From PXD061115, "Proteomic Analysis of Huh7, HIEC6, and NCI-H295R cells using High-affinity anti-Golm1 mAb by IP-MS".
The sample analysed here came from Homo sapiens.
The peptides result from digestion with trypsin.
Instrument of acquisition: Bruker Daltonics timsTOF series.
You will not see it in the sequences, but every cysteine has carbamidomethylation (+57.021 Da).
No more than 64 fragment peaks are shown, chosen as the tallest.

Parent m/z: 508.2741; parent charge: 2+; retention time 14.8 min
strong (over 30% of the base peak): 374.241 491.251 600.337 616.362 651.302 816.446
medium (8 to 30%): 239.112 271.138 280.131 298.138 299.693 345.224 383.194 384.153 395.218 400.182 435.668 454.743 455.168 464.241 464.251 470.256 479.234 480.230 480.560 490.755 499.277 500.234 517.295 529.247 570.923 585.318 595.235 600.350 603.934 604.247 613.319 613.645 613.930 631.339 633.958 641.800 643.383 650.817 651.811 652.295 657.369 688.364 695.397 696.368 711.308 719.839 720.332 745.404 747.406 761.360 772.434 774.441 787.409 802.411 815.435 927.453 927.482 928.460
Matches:
1. AQAEVE(+14.02)GLGK (0.90)
Formula: C43H74N12O16
Monoisotopic mass: 1014.5346 Da
Precursor mass error: -0.9 ppm
Backbone bonds with an ion: 5 of 9
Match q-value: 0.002
Source protein: Plectin (PLEC, Q15149)
Species: Homo sapiens
Precursor neutral mass: 1014.534 Da
Order taken from the database: A1-Q2, G7-K10
Peaks accounted for: b3 = 271.138; y4 = 374.241; b4 = 400.182; y9-NH3^2 = 464.241; y5 = 517.295; y6 = 616.362; y7 = 745.404; y8 = 816.446; y9-NH3 = 927.482